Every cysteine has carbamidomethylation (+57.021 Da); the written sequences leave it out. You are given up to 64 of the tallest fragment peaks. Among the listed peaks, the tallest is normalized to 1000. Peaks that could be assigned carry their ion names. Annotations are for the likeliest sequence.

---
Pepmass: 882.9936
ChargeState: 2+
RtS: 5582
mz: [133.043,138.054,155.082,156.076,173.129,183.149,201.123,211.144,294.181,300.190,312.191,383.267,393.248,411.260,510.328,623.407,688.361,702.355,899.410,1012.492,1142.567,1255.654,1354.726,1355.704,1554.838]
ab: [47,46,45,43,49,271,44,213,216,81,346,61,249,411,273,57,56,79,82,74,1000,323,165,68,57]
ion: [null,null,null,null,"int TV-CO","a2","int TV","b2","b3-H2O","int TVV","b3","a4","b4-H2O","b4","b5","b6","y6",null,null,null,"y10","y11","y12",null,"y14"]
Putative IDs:
1) PITVVLPEEVSKDNPK (confidence 90%)
Modified residues: none
Matched intensity: 89%
Cleavages seen: 6 of 15
Precursor neutral mass: 1763.973 Da
Cleavage: one end was not made by the enzyme
Order taken from the database: P1-I2, P7-V10, S11-K16

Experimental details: Digest: trypsin. Measurements were performed with Q Exactive Plus as the instrument.